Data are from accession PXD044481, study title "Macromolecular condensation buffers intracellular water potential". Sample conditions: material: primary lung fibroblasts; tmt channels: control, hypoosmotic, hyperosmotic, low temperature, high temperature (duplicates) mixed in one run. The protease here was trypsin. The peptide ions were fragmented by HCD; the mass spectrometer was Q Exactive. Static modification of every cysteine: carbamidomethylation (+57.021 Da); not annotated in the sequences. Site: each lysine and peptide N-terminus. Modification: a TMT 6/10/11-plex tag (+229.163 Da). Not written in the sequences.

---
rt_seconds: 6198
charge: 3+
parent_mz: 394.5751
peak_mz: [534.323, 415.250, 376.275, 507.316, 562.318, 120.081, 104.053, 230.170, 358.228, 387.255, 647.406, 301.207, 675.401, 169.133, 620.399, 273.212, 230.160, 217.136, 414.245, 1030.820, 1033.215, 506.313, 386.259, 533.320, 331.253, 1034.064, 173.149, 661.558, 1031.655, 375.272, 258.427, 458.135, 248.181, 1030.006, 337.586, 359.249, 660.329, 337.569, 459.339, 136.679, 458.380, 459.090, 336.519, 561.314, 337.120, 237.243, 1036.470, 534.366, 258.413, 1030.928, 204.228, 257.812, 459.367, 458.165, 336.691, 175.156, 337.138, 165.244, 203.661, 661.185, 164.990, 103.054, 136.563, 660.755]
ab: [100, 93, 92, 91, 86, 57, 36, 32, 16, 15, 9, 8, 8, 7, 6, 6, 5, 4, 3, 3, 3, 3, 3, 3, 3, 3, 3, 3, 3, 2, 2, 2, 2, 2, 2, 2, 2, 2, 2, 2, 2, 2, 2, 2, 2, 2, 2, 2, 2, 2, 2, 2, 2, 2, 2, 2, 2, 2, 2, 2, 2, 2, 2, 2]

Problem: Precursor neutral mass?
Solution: The expression (m/z − 1.00728) × 3 evaluates to 1180.703 Da.

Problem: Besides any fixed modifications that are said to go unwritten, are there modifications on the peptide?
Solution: No, nothing to report.

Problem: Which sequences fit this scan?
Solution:
1. AGGFLMK	secure

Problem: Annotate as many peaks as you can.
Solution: 376.275 y1, 507.316 y2, 620.399 y3, 301.207 b1, 358.228 b2, 415.250 b3, 562.318 b4, 675.401 b5, 359.249 y1-NH3, 273.212 a1, 387.255 a3, 534.323 a4, 647.406 a5, 104.053 Imm-M, 120.081 Imm-F, 230.170 tag ion

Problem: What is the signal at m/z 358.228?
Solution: m/z 358.228: b2, the first 2 residues (AG), charge 1+.

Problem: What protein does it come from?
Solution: Phosphoglycerate kinase 1 (Pgk1, P09411), residues 185 to 191.

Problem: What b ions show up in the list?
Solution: b1, b2, b3, b4 and b5.

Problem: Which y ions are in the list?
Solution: y1, y2 and y3.